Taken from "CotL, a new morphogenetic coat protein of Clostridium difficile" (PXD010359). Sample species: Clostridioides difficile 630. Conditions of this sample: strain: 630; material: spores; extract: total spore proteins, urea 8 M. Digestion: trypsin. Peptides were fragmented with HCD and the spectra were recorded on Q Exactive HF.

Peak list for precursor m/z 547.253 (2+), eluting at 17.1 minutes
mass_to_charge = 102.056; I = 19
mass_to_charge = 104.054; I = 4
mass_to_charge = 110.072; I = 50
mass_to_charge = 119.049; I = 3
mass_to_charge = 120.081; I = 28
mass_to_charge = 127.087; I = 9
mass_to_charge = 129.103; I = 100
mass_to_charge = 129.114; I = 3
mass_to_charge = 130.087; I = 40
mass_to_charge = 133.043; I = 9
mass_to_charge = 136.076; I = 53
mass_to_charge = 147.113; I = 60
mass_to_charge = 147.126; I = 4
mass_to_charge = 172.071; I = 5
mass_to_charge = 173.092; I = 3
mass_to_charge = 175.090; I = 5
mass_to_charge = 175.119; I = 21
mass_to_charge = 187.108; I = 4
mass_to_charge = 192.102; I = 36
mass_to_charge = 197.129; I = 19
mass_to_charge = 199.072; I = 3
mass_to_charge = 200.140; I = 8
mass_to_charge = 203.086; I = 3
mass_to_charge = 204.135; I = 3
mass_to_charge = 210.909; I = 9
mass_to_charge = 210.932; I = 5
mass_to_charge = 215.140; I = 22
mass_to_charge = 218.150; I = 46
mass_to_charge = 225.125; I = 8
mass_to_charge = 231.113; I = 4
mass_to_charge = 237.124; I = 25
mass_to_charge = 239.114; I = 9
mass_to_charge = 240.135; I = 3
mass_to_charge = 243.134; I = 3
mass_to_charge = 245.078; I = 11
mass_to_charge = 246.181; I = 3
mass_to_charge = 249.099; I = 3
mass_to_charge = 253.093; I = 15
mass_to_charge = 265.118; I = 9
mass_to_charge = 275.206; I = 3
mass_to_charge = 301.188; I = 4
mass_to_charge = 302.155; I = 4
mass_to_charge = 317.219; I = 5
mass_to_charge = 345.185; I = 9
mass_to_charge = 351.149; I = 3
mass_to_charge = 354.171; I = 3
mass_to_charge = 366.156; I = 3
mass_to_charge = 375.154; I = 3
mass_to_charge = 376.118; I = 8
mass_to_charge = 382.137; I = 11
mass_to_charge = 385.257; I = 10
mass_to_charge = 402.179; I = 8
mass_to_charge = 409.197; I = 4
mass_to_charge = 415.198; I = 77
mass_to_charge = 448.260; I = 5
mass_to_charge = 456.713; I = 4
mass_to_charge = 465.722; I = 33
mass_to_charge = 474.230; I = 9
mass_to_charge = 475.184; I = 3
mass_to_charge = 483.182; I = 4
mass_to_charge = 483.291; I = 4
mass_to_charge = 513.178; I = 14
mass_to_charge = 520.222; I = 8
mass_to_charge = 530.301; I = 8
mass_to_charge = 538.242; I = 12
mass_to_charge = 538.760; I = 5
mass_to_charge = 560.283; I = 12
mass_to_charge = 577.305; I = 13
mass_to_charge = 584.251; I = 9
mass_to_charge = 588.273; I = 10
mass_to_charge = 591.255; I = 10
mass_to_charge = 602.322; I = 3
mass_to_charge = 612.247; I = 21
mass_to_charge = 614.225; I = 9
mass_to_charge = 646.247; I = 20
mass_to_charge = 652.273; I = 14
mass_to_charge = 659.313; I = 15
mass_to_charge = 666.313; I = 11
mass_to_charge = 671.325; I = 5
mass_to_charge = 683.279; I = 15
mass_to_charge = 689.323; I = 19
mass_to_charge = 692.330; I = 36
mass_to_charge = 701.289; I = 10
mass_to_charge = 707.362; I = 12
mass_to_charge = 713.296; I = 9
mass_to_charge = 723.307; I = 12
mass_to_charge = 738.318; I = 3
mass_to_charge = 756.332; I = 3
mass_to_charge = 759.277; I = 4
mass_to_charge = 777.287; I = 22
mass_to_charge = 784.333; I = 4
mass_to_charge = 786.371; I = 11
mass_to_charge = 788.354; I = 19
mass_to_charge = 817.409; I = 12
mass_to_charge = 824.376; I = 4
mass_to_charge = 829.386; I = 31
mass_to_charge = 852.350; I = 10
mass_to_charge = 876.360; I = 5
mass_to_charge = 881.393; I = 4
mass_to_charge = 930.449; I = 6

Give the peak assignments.
147.11 (y1); 218.15 (y2); 317.22 (y3); 448.26 (y4); 577.31 (y5); 692.33 (y6); 829.39 (y7); 415.20 (y7^2); 465.72 (y8^2); 265.12 (b2); 402.18 (b3); 646.25 (b5); 777.29 (b6); 876.36 (b7); 129.10 (y1-H2O); 130.09 (y1-NH3); 200.14 (y2-H2O); 456.71 (y8-H2O^2); 759.28 (b6-H2O); 237.12 (a2); 239.11 (int(TH)); 245.08 (int(DE)); 253.09 (int(HD)); 302.16 (int(MVA)); 376.12 (int(DEM)); 382.14 (int(HDE)); 475.18 (int(DEMV)); 483.18 (int(THDE)); 513.18 (int(HDEM)); 102.06 (imm(E)); 104.05 (imm(M)); 110.07 (imm(H)); 136.08 (imm(Y))

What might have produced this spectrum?
YTHDEMVAK
P(correct): 99%

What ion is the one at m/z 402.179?
m/z 402.179 = b3; the first 3 residues (YTH), charge 1+.